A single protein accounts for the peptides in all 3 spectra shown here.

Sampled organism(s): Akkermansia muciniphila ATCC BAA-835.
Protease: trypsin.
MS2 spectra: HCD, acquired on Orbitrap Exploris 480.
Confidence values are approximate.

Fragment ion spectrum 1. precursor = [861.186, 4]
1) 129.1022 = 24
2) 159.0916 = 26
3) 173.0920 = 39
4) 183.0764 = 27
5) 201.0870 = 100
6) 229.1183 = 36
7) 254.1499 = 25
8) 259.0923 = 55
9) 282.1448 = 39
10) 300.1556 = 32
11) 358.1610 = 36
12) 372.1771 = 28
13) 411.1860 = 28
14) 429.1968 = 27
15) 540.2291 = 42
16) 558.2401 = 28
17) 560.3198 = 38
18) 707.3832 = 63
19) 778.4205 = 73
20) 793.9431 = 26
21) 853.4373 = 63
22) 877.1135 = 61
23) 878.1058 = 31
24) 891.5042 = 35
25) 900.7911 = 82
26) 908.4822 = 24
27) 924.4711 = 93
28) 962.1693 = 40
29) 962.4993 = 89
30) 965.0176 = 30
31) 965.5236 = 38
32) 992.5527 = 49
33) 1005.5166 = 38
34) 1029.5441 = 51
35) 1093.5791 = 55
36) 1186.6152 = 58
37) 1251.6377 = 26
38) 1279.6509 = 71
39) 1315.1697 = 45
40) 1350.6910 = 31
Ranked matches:
1) EAVEELAAAGEWQELNDRFYKTLAFGTGGLR	99%
Fragment matches:
560.3198: y_6+
707.3832: y_7+
778.4205: y_8+
891.5042: y_9+
992.5527: y_10+
793.9431: y_14++
908.4822: y_16++
965.0176: y_17++
1029.5441: y_18++
1093.5791: y_19++
1186.6152: y_20++
1279.6509: y_22++
853.4373: y_22+++
1315.1697: y_23++
877.1135: y_23+++
1350.6910: y_24++
900.7911: y_24+++
924.4711: y_25+++
962.1693: y_26+++
201.0870: b_2+
300.1556: b_3+
429.1968: b_4+
558.2401: b_5+
183.0764: b_2-H2O+
282.1448: b_3-H2O+
411.1860: b_4-H2O+
540.2291: b_5-H2O+
173.0920: a_2+
229.1183: internal-VE
259.0923: internal-EE
358.1610: internal-VEE
372.1771: internal-EEL
159.0916: imm. W
962.4993: y_26+++ 13C
965.5236: y_17++ 13C

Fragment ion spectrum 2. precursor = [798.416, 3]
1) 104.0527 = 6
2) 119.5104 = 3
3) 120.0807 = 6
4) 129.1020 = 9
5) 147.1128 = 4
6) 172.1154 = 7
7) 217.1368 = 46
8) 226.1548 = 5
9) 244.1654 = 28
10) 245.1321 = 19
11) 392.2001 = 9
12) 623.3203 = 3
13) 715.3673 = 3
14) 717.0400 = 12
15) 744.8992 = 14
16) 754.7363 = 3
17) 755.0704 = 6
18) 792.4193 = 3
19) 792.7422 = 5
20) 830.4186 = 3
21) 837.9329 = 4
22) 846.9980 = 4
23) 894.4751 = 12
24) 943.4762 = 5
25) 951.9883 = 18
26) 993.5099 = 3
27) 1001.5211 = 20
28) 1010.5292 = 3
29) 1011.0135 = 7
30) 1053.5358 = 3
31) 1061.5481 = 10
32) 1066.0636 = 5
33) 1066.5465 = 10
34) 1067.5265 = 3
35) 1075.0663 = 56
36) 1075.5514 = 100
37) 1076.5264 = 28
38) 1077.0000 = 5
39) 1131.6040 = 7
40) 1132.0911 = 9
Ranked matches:
1) MIFVDLADGRSFAVRPSGTEPK	99%
Fragment matches:
147.1128: y_1+
244.1654: y_2+
715.3673: y_7+
744.8992: y_14++
837.9329: y_16++
894.4751: y_17++
951.9883: y_18++
1001.5211: y_19++
1075.0663: y_20++
717.0400: y_20+++
1131.6040: y_21++
754.7363: y_21+++
245.1321: b_2+
392.2001: b_3+
1011.0135: b_19++
1075.5514: b_20++
129.1020: y_1-H2O+
226.1548: y_2-H2O+
943.4762: y_18-NH3++
1066.0636: y_20-H2O++
1066.5465: b_20-H2O++
217.1368: a_2+
792.4193: precursor-H2O+++
792.7422: precursor-NH3+++
104.0527: imm. M
120.0807: imm. F
755.0704: y_21+++ 13C

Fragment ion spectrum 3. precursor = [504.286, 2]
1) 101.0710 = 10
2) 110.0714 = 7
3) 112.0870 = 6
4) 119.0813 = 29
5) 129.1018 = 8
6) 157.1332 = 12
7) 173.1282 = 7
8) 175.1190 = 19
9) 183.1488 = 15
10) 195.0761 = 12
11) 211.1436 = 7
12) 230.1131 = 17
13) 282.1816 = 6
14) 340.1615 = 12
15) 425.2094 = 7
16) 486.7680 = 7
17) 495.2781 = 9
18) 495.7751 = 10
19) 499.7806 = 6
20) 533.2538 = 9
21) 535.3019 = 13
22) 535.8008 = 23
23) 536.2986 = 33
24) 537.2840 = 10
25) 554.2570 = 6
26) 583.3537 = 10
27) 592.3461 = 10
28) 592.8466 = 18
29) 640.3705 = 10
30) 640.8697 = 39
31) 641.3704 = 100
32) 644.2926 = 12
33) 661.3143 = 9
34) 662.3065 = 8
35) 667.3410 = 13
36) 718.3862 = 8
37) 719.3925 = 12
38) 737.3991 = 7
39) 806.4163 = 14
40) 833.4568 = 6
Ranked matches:
1) ALRLEYSR	99%
Fragment matches:
175.1190: y_1+
425.2094: y_3+
554.2570: y_4+
667.3410: y_5+
583.3537: b_5+
833.4568: b_7+
806.4163: y_6-NH3+
157.1332: a_2+
495.2781: precursor-H2O++
495.7751: precursor-NH3++
112.0870: imm. R-NH3

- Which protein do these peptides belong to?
  Phosphoglucomutase/phosphomannomutase alpha/beta/alpha domain I (Amuc_0155, B2ULV5).

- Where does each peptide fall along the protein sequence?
  EAVEELAAAGEWQELNDRFYKTLAFGTGGLR (46-76), ALRLEYSR (462-469), MIFVDLADGRSFAVRPSGTEPK (589-610).

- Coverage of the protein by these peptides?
  61 out of 651 residues (9%).